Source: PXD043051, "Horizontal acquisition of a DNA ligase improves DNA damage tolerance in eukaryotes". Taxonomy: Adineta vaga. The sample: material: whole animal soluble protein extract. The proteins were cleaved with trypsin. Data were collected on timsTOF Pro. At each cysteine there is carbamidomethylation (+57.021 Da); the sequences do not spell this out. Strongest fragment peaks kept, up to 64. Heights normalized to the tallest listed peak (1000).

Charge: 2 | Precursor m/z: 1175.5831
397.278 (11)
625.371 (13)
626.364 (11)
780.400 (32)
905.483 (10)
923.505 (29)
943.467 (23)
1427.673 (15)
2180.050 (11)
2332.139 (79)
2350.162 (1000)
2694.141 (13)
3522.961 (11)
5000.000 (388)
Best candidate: AVLINNPSNPCGAVYPEEHLR
How sure: 0.90
Runners-up: -
Mods: only the fixed ones
Chemical formula: C102H160N30O32S
Explained intensity: 70%
Bonds covered: 6 of 20
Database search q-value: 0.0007
What each peak is:
y6 780.400
y7 +Y 943.467
y12 1427.673
y19 2180.050
b4 397.278
b6 +NN 625.371
b9 +PSN 923.505
b9-H2O 905.483
prec 2350.162